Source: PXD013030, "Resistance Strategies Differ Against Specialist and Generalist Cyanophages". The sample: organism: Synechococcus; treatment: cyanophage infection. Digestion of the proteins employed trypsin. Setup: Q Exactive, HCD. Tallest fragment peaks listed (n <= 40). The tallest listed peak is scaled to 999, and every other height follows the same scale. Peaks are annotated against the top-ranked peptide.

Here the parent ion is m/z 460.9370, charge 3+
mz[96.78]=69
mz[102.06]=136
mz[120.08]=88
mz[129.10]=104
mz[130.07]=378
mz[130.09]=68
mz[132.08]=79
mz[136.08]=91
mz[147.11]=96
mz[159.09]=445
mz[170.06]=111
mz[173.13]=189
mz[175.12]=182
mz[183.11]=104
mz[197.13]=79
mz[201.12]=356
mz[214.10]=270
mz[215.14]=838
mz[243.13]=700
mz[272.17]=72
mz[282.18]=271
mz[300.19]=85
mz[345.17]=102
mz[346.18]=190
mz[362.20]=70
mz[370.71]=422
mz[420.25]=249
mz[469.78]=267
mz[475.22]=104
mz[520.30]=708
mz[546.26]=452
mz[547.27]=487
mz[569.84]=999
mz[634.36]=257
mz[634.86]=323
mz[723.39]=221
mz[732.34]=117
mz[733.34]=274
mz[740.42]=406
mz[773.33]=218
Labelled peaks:
- immonium E, 102.06
- int. VT-CO, 173.13
- y1, 175.12
- int. VT-H2O, 183.11
- int. VP, 197.13
- int. VT, 201.12
- a2, 215.14
- b2, 243.13
- y2, 272.17
- int. VTV-H2O, 282.18
- int. VTV, 300.19
- y6-NH3(2+), 362.20
- y6(2+), 370.71
- y7(2+), 420.25
- y8(2+), 469.78
- y9(2+), 520.30
- y10(2+), 569.84
- y11(2+), 634.36
- y11(2+) iso1, 634.86
- y6-NH3, 723.39
- y6, 740.42
Candidate: LEVTVVPTNRPR
Posterior probability: 0.99
Mods: none; Chemical formula: C60H105N19O18; Backbone bonds with an ion: 8 of 11; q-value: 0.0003